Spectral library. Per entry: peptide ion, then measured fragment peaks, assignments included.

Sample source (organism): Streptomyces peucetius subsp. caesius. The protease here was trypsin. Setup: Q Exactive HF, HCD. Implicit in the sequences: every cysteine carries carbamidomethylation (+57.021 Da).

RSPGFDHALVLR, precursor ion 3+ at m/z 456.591
```text
110.072;1.000 immonium H
120.081;0.187 immonium F
129.103;0.051
130.066;0.046
136.076;0.040
156.114;0.044
157.109;0.043 y1-H2O
158.093;0.069 y1-NH3
159.077;0.059
175.119;0.333 y1
185.128;0.040 internal AL
185.165;0.052 internal LV-CO
199.119;0.046
209.104;0.048 internal HA
213.160;0.057 internal LV
225.195;0.066
271.177;0.080 y2-NH3
284.198;0.045 internal ALV
288.203;0.093 y2
339.178;0.060
354.727;0.112 y6++
376.186;0.057
385.191;0.159
387.270;0.142 y3
390.184;0.076 b7-H2O++
398.216;0.093 b4
399.187;0.258 b7++
434.706;0.125 b8++
450.587;0.065 p-H2O+++
491.248;0.037 b9++
500.356;0.427 y4
517.289;0.056 a5
539.290;0.050
540.295;0.056
545.282;0.087 b5
571.296;0.044
571.393;0.521 y5
588.323;0.088 b11-H2O++
643.289;0.043 b6-NH3
660.310;0.564 b6
```
How sure: 99%

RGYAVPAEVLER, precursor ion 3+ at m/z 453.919
```text
101.071;0.172
102.055;0.250 immonium E
110.072;0.135
120.081;0.226
129.102;0.179
130.087;0.133
136.076;0.138 immonium Y
141.102;0.654 internal PA-CO
157.134;0.336
158.092;0.127 y1-NH3
169.097;0.522 internal PA
175.119;0.809 y1
185.128;0.158
201.123;0.131 internal EV-CO
229.118;0.176 internal EV
287.134;0.136 y2-NH3
298.139;0.199 internal PAE
300.155;0.131 internal AEV
304.162;0.449 y2
355.161;0.105
369.175;0.121
386.240;0.130
397.208;0.113 internal VPAE
407.225;0.185 y7++
417.247;0.304 y3
420.236;0.422 a4
433.203;0.185
448.231;1.000 b4
504.241;0.523
516.315;0.363 y4
517.311;0.160
519.304;0.964 a5
547.299;0.879 b5
549.313;0.286
617.326;0.254
645.357;0.534 y5
716.394;0.634 y6
721.398;0.207
746.367;0.182
813.446;0.539 y7
```
How sure: 99%

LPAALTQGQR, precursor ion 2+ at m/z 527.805
```text
84.045;0.137 immonium Q-NH3
84.082;0.130
86.097;1.000 immonium L/I
101.071;0.129 immonium Q
104.053;0.192
110.072;0.814
129.102;0.209
141.103;0.414 internal PA-CO
169.097;0.602 internal PA
169.134;0.155
175.119;0.390 y1
183.149;0.356 a2
185.165;0.106
211.145;0.341 b2
217.082;0.116
223.155;0.454
225.618;0.105
240.134;0.647 internal PAA
251.150;0.372
282.182;0.128 b3
325.223;0.218 a4
353.222;0.244 b4
360.201;0.192 y3
458.310;0.127
459.311;0.143
471.264;0.535 y9++
487.257;0.097
488.257;0.211 y4
588.345;0.155
589.306;0.725 y5
659.377;0.145
702.390;0.520 y6
703.402;0.276
773.428;0.904 y7
802.441;0.235
803.442;0.389
830.446;0.102
844.466;0.772 y8
916.528;0.154
941.520;0.166 y9
```
How sure: 99%

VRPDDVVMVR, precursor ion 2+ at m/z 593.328
```text
102.055;0.104
104.053;0.089 immonium M
111.273;0.069
115.087;0.218
120.081;0.216
155.083;0.090
158.093;0.160 y1-NH3
173.092;0.410
175.119;0.709 y1
197.129;0.080
201.087;0.321
213.087;0.069 internal PD
226.119;0.277
239.151;1.000 b2-NH3
256.177;0.363 b2
257.098;0.067
301.519;0.259
311.012;0.081
402.247;0.075
427.185;0.082 internal PDDV
465.742;0.130 y8++
468.255;0.229 b4
535.275;0.137 y9-NH3++
542.481;0.074
583.286;0.347 b5
584.816;0.093 p-NH3++
603.364;0.432 y5
641.374;0.634
670.427;0.470
682.353;0.160 b6
700.417;0.088
718.392;0.333 y6
781.419;0.235 b7
815.439;0.113
866.488;0.153
912.462;0.250 b8
930.470;0.802 y8
983.544;0.123
1011.537;0.109 b9
```
How sure: 99%